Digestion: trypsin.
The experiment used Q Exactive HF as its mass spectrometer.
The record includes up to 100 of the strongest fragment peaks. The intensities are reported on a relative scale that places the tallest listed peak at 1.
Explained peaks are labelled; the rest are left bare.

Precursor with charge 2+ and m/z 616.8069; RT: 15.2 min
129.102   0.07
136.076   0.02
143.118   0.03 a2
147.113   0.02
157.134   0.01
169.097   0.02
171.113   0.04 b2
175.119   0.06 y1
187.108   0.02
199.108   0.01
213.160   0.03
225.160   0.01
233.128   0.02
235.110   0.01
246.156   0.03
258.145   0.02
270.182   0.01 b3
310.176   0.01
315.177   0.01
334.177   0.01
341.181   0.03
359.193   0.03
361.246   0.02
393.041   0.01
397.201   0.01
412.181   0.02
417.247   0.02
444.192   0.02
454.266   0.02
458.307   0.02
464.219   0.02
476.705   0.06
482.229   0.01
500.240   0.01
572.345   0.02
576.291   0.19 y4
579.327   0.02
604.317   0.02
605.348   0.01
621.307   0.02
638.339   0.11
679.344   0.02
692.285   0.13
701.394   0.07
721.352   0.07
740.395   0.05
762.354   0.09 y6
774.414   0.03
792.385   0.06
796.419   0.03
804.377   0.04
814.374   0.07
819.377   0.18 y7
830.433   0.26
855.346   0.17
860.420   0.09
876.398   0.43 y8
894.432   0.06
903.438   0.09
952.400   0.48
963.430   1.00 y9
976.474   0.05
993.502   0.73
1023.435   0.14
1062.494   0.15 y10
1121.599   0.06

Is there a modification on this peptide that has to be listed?
Yes. The peptide carries the following: carbamidomethylation on C9.

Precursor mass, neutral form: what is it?
Take the m/z, subtract 1.00728, multiply what remains by 2, and you get 1231.599 Da.

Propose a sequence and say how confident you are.
GLVSGGADC[Carbamidomethyl]QLR (confident, 99%)

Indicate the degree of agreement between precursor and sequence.
A theoretical m/z of 616.8062 puts the error at +1.1 ppm.